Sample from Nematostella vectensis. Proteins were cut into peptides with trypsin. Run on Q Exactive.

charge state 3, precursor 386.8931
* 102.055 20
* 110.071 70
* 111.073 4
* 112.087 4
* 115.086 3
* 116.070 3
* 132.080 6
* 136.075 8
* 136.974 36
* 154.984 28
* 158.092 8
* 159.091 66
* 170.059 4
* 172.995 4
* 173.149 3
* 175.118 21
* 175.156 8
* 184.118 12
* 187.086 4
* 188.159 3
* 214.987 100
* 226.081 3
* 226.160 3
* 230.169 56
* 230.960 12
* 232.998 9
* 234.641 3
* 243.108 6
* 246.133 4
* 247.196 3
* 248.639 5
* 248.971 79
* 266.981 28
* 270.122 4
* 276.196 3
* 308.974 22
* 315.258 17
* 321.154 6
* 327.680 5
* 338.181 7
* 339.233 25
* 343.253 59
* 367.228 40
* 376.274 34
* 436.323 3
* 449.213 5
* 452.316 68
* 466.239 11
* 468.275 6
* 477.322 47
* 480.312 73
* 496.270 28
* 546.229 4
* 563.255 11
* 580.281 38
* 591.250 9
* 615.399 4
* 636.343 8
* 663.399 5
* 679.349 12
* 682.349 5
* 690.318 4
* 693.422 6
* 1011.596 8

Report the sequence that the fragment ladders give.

The precursor at m/z 386.8931, charge 3+, has a neutral mass of 1157.657 Da.

y series (read from the C-terminus; start 19.018, water plus a proton):
y1 175.118: +156.100 = R
y2 338.181: +163.063 = Y
y3 466.239: +128.058 = Q
y4 580.281: +114.042 = N
y5 679.349: +99.068 = V
Delta (MH+ - last y): 479.32 = a gap (could be H + L/I, after taking off the terminal +229.16, in either order)

b ladder (N-terminus first), start = proton (1.007):
b1 343.253: +342.246 = L/I with the terminal +229.16
b2 480.312: +137.059 = H
b4 693.422: +213.110 = a gap (could be G + R, or N + V, in either order)
Taking water and the last b ion from MH+ leaves 447.23 = an unresolved gap

Match: (tmt)-LHVNQYR, calculated mass 1157.651 Da. Telling L from I takes more than these masses.

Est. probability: 90%
Explained peaks: 110.07 immonium H, 111.07 immonium H 13C, 112.09 immonium R-NH3, 136.08 immonium Y, 158.09 y1-NH3, 175.12 y1, 230.17 tag ion, 315.26 a1, 321.15 y2-NH3, 338.18 y2, 343.25 b1, 449.21 y3-NH3, 452.32 a2, 466.24 y3, 480.31 b2, 563.26 y4-NH3, 580.28 y4, 679.35 y5, 693.42 b4